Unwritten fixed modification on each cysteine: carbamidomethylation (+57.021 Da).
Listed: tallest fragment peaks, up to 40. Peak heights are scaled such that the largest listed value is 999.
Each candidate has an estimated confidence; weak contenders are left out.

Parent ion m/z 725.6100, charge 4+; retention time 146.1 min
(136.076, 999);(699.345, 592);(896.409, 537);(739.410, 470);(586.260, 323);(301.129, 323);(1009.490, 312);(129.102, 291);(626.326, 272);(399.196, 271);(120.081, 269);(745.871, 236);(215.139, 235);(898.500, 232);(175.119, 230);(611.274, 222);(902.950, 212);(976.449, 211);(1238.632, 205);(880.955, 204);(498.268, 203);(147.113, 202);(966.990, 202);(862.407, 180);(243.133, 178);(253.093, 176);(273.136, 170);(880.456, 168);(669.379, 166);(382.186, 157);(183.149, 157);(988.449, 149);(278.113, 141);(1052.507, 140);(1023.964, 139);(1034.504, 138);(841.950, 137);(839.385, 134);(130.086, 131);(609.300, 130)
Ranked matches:
1) HYVGELYNYGVDHLGEEAILQVHDK via the M+1 peak, 90%
PTMs: none
Matched intensity: 66%
Bonds covered: 14 of 24
Source protein: Rab3 GTPase-activating protein non-catalytic subunit (RAB3GAP2, Q9H2M9)
Protein's organism: Homo sapiens
Neutral mass: 2898.411 Da (M+1 peak)
Order not fixed by the main ion series: H1-Y2, V3-E5, G10-L14, G15-E17, H23-D24
Assignments:
(136.076, 999) <Y immonium>;(699.345, 592) <b6>;(896.409, 537) <?>;(739.410, 470) <y6>;(586.260, 323) <b5>;(301.129, 323) <b2>;(1009.490, 312) <?>;(129.102, 291) <y1-H2O>;(626.326, 272) <y5>;(399.196, 271) <y3>;(120.081, 269) <?>;(745.871, 236) <?>;(215.139, 235) <int(EL-CO)>;(898.500, 232) <?>;(175.119, 230) <?>;(611.274, 222) <?>;(902.950, 212) <?>;(976.449, 211) <b8>;(1238.632, 205) <y11>;(880.955, 204) <y16++ isotope>;(498.268, 203) <y4>;(147.113, 202) <y1>;(966.990, 202) <?>;(862.407, 180) <b7>;(243.133, 178) <int(EL)>;(253.093, 176) <int(DH)>;(273.136, 170) <a2>;(880.456, 168) <y16++>;(669.379, 166) <?>;(382.186, 157) <b3-H2O>;(183.149, 157) <?>;(988.449, 149) <b17++>;(278.113, 141) <int(YN)>;(1052.507, 140) <?>;(1023.964, 139) <b18++>;(1034.504, 138) <?>;(841.950, 137) <?>;(839.385, 134) <?>;(130.086, 131) <y1-NH3>;(609.300, 130) <y5-NH3>

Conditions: The sample was obtained from Homo sapiens. Sample details: run type: fraction series; strain: HEK293; material: cells; dose: 250 µg peptide; fraction: 03. Proteins were subjected to digestion with trypsin. Which fragmentation method? HCD.